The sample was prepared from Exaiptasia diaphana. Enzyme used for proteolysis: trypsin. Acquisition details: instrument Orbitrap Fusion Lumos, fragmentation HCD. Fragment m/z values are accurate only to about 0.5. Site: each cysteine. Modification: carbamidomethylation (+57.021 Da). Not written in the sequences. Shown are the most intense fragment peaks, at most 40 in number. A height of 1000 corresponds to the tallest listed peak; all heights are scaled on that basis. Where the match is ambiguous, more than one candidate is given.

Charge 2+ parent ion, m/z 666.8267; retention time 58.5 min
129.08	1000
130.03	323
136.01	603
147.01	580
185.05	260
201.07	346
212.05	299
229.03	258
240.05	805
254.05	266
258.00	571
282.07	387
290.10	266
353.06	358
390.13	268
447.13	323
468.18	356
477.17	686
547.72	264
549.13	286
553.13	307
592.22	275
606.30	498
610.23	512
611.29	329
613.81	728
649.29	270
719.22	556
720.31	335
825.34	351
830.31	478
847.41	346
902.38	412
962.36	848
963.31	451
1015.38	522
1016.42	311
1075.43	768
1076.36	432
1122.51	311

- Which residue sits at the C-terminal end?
  It is lysine (K).

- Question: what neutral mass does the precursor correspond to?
  Multiplying (m/z − 1.00728) by 2 gives a neutral mass of 1331.639 Da.

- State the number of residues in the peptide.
  It has 11 residues.

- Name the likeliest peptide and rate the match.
  1. EQLDQLESGWK (prob. 99%)

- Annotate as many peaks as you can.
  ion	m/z
y1	147.01
y3	390.13
y4	477.17
y5	606.30
y6	719.22
y7	847.41
y8	962.36
y9	1075.43
b2	258.00
y1-H2O	129.08
b2-H2O	240.05
b3-H2O	353.06
b4-H2O	468.18
y6 M+1	720.31
y8 M+1	963.31
y9 M+1	1076.36

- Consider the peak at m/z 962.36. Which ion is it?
  m/z 962.36, ion y8, the last 8 residues (DQLESGWK), charge 1+.

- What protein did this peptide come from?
  Spectrin beta chain (A0A913X4F3), residues 1187 to 1197; it is shared, with other genes numbering 1.